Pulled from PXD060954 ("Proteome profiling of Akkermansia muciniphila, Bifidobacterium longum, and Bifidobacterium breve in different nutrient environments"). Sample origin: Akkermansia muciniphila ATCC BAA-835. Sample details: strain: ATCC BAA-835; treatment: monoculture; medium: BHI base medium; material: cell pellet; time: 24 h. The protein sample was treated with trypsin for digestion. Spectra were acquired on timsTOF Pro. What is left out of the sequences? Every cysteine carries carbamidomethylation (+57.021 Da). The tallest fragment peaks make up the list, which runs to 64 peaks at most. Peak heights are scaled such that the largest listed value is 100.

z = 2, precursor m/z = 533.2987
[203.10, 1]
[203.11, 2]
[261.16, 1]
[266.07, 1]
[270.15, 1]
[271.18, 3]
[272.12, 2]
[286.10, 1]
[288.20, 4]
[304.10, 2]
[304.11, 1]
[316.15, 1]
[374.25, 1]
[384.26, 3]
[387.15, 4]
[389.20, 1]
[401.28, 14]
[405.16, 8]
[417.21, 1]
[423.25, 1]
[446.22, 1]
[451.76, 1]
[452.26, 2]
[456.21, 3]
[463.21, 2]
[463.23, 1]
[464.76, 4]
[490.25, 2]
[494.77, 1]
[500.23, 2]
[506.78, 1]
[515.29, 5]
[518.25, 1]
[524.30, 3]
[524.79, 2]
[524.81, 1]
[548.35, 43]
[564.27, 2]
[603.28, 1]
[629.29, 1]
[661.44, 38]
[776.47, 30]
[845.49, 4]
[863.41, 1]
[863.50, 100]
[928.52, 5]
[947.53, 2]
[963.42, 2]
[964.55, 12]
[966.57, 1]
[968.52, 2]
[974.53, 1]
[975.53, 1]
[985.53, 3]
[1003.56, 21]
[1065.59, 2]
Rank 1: TTSDLFLLR, confident
Error: -3.5 ppm | Intensity explained: 79% | Source protein: UTP--glucose-1-phosphate uridylyltransferase (Amuc_1741, B2UMK3) | Protein positions: 363-371 | Protein's organism: Akkermansia muciniphila | Measured neutral mass: 1064.583 Da
Fragment matches:
| m/z | ion |
|---|---|
| 288.20 | y2 |
| 401.28 | y3 |
| 548.35 | y4 |
| 661.44 | y5 |
| 776.47 | y6 |
| 863.50 | y7 |
| 964.55 | y8 |
| 203.11 | b2 |
| 405.16 | b4 |
| 518.25 | b5 |
| 271.18 | y2-NH3 |
| 384.26 | y3-NH3 |
| 845.49 | y7-H2O |
| 423.25 | y7-H2O++ |
| 272.12 | b3-H2O |
| 387.15 | b4-H2O |
| 500.23 | b5-H2O |
| 490.25 | a5 |
| 524.30 | precursor-H2O++ |
| 524.79 | precursor-NH3++ |
| 1065.59 | precursor |
| 286.10 | internal TSD-H2O |
| 304.11 | internal TSD |
| 316.15 | internal SDL |